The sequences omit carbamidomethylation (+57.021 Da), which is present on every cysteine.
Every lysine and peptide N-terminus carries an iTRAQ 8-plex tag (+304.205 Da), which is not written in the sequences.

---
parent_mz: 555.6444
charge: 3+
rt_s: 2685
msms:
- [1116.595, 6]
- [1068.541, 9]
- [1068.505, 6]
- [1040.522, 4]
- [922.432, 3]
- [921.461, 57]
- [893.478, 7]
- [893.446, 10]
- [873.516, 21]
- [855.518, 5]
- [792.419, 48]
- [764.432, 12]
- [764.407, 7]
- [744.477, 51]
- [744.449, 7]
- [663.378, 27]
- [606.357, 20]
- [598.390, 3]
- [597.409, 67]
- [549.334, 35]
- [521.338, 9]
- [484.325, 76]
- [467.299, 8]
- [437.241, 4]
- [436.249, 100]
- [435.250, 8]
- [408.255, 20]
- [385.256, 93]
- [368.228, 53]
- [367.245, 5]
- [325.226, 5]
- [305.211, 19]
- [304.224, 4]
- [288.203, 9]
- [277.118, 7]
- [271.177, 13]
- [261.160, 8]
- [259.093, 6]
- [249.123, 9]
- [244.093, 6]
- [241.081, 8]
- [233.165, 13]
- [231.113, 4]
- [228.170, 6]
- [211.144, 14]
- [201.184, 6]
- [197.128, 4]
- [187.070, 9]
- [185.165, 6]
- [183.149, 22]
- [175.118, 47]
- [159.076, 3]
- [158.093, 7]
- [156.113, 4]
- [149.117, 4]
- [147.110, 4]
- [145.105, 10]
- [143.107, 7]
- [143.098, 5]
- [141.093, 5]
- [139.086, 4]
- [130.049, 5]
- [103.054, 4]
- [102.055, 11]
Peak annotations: 102.06 immonium E | 158.09 y1-NH3 | 159.08 internal-GE-CO | 175.12 y1 | 183.15 internal-PL-CO | 187.07 internal-GE | 197.13 internal-VP | 211.14 internal-PL | 233.17 internal-FL-CO | 241.08 internal-EE-H2O | 244.09 internal-GGE | 249.12 internal-EF-CO | 259.09 internal-EE | 261.16 internal-FL | 271.18 y2-NH3 | 277.12 internal-EF | 288.20 y2 | 305.21 cleaved tag | 367.25 y3-H2O | 368.23 y3-NH3 | 385.26 y3 | 408.26 a1 | 436.25 b1 | 467.30 y4-NH3 | 484.33 y4 | 521.34 a2 | 549.33 b2 | 597.41 y5 | 606.36 b3 | 663.38 b4 | 744.48 y6 | 792.42 b5 | 855.52 y7-H2O | 873.52 y7 | 921.46 b6 | 1068.54 b7 | 1116.60 y10
Call: MLGGEEFLVPLR (confidence 99%)
Modifications: only the fixed ones; Formula: C69[13C]7H125N18[15N]O20S; Monoisotopic mass: 1663.9274 Da; Explained intensity: 86%; Cleavages seen: 11 of 11; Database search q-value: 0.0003; Source protein: Ubiquitin-like protein ISG15 (ISG15, B3IX46); Protein's organism: Felis catus; Measured neutral mass: 1663.911 Da; Order not shown by the fragments: none

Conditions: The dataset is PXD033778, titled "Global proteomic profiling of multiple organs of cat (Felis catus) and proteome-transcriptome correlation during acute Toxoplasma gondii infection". The sample was sourced from Felis catus. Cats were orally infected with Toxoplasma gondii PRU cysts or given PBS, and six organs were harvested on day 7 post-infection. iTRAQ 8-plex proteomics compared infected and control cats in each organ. Sample conditions: time: 7 days post-infection. Enzyme: trypsin. The instrument was TripleTOF 5600.